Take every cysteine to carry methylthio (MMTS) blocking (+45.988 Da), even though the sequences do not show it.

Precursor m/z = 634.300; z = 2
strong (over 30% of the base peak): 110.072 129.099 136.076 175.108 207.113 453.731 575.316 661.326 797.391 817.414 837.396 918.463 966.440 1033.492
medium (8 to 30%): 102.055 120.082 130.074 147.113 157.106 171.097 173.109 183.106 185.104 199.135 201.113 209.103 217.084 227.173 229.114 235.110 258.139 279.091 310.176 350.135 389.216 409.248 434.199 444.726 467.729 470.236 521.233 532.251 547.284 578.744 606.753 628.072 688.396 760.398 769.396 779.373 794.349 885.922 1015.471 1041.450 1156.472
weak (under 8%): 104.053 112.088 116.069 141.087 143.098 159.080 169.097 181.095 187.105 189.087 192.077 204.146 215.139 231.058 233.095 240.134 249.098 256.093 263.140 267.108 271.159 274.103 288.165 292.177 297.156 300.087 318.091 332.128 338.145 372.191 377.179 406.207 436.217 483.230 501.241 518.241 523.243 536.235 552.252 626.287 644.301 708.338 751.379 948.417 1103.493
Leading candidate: AYDTGVNLGSDR
ID confidence: almost certain, 99%
Theoretical neutral mass: 1266.5840 Da | Explained intensity: 27% | Backbone bonds with an ion: 8 of 11 | Protein match: Eukaryotic elongation factor 2 kinase (EEF2K, A0A8V0Z243) | Position in protein: 636-647 | Observed mass: 1266.585 Da | Residues whose order the peaks leave open: A1-Y2, S10-R12
Fragment matches:
112.088,R-NH3 immonium
136.076,Y immonium
207.113,a2
235.110,b2
256.093,DTG-H2O internal
274.103,DTG internal
332.128,b3-H2O
350.135,b3
372.191,y7-NH3^2
377.179,y3
434.199,y4
547.284,y5
644.301,y6-NH3
661.326,y6
760.398,y7
817.414,y8
918.463,y9
1033.492,y10

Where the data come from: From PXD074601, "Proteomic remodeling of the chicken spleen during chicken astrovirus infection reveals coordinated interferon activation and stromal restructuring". organism=Gallus gallus. Sample conditions: strain: specific-pathogen-free White Leghorn; material: spleen; time: 4 days post-infection. enzyme=trypsin. The experiment used Q Exactive as its mass spectrometer.